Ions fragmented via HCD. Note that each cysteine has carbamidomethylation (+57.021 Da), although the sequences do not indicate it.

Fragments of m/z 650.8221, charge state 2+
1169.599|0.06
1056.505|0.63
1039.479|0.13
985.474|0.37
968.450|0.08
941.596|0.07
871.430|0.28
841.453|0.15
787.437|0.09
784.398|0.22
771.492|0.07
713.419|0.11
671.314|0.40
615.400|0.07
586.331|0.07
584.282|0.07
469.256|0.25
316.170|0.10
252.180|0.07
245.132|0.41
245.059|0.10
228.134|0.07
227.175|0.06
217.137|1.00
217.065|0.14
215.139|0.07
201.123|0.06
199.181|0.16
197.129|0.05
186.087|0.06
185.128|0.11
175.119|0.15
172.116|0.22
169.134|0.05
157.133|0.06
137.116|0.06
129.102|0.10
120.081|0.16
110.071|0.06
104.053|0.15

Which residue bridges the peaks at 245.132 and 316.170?
Observed difference: 71.038. Matching residue: alanine (A). Residue mass: 71.037.

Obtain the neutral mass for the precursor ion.
Computed: 1299.630 Da. Method: (m/z − 1.00728) × 2.

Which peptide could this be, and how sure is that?
MLANSISDFFR
Probability correct: 99%

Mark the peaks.
m/z 104.053: immonium M
m/z 120.081: immonium F
m/z 157.133: LA-CO internal
m/z 175.119: y1
m/z 185.128: LA internal
m/z 186.087: AN internal
m/z 201.123: SI internal
m/z 217.137: a2
m/z 245.132: b2
m/z 316.170: b3
m/z 469.256: y3
m/z 584.282: y4
m/z 671.314: y5
m/z 784.398: y6
m/z 871.430: y7
m/z 968.450: y8-NH3
m/z 985.474: y8
m/z 1039.479: y9-NH3
m/z 1056.505: y9
m/z 1169.599: y10

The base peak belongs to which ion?
m/z 217.137 = a2; the first 2 residues (ML), charge 1+, minus CO.

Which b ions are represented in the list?
b2 and b3.